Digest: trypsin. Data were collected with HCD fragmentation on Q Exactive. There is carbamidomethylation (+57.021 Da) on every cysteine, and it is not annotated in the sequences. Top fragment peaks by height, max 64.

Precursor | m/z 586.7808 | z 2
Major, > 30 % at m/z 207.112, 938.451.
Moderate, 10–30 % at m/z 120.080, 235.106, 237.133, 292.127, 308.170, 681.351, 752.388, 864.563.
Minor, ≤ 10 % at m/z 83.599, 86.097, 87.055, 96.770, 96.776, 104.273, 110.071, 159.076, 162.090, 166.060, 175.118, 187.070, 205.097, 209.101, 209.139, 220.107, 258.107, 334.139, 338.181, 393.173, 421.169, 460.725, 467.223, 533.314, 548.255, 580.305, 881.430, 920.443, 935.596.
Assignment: SFGEATIEYR
Match confidence: 0.99
Chemical formula: C52H77N13O18
Precursor mass error: -3.3 ppm
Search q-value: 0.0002
Stretches of unproven order: S1-F2
Fragment assignments: 86.097: imm(L/I), 120.080: imm(F), 159.076: int. GE-28, 175.118: y1, 187.070: int. GE, 205.097: int. FG, 207.112: a2, 235.106: b2, 258.107: int. GEA, 292.127: b3, 334.139: int. FGE, 338.181: y2, 393.173: a4, 421.169: b4, 460.725: y8-18^2, 467.223: y3, 580.305: y4, 681.351: y5, 752.388: y6, 881.430: y7, 920.443: y8-18, 938.451: y8